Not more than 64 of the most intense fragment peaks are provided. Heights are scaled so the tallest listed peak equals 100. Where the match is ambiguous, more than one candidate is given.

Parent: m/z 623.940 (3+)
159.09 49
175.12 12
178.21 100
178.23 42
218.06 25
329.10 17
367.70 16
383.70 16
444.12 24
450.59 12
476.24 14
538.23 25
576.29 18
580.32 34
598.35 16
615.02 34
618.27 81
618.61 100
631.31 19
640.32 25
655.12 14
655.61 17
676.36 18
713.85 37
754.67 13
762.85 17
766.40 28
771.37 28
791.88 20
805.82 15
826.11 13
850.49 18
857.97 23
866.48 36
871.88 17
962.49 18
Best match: C[Carbamidomethyl]GQ[Ammonia-loss]DFQC[Carbamidomethyl]KETGRC[Carbamidomethyl]LK
P(correct): 90%
Modified residues: carbamidomethylation on C1, ammonia loss on Q3, carbamidomethylation on C7 and carbamidomethylation on C13; Theoretical neutral mass: 1868.7968 Da; Backbone bonds with an ion: 7 of 14; Order not fixed by the main ion series: C1-G2, C7-E9, T10-C13, L14-K15
Fragment ions: b2 218.06, b3 329.10, y6++ 367.70, b4 444.12, y9++ 576.29, p-NH3+++ 618.27, p-NH3+++ 13C 618.61, y10-H2O++ 631.31, y10++ 640.32, y11++ 713.85, y12-NH3++ 762.85, y12++ 771.37, b13++ 805.82

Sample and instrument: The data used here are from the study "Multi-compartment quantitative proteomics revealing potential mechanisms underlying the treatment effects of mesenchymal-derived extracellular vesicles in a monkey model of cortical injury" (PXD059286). The sample material stems from Macaca mulatta. Conditions of this sample: material: depleted plasma; health: cortical injury of primary motor cortex; time: 14 days after injury (before second infusion). enzyme=trypsin. Spectra were acquired by HCD fragmentation; the instrument was Orbitrap Fusion Lumos.